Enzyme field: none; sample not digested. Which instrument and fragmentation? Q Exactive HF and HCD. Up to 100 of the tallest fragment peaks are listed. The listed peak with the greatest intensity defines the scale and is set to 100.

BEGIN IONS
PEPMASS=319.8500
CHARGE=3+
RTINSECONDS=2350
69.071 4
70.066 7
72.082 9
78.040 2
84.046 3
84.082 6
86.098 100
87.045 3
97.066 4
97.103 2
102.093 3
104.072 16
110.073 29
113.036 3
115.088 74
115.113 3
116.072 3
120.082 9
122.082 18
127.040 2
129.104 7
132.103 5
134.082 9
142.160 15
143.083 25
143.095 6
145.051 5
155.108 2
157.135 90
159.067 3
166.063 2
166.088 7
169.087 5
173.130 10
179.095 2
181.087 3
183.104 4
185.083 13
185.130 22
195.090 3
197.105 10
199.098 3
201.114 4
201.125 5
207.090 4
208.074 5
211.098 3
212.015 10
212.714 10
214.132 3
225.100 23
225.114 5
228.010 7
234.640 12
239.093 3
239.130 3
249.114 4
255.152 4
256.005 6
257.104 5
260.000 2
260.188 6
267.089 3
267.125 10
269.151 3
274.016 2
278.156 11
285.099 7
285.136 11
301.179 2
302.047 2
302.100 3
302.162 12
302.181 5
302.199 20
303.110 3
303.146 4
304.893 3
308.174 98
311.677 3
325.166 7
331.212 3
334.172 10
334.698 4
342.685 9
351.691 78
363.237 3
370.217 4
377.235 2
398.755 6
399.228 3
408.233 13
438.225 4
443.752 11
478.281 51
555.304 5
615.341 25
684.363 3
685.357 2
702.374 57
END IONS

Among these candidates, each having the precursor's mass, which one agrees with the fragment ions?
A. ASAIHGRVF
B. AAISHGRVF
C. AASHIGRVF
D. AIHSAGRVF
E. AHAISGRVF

B: AAISHGRVF. The counts of b and y ions that match are 6 for A, 9 for B, 6 for C, 5 for D and 4 for E.

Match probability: 0.99
Peak assignments:
  72.08 Imm-V
  86.10 Imm-L/I
  110.07 Imm-H
  115.09 a2
  120.08 Imm-F
  143.08 b2
  157.14 internal-AI-CO
  166.09 y1
  173.13 internal-IS-CO
  185.13 internal-AI
  195.09 internal-HG
  197.11 internal-SH-CO
  201.13 internal-IS
  207.09 internal-SH-H2O
  214.13 internal-GR
  225.10 internal-SH
  308.17 y5++
  342.69 y6-H2O++
  351.69 y6++
  399.23 y7-H2O++
  408.23 y7++
  438.23 internal-SHGR
  443.75 y8++
  478.28 y4
  615.34 y5
  684.36 y6-H2O
  685.36 y6-H2O isotope
  702.37 y6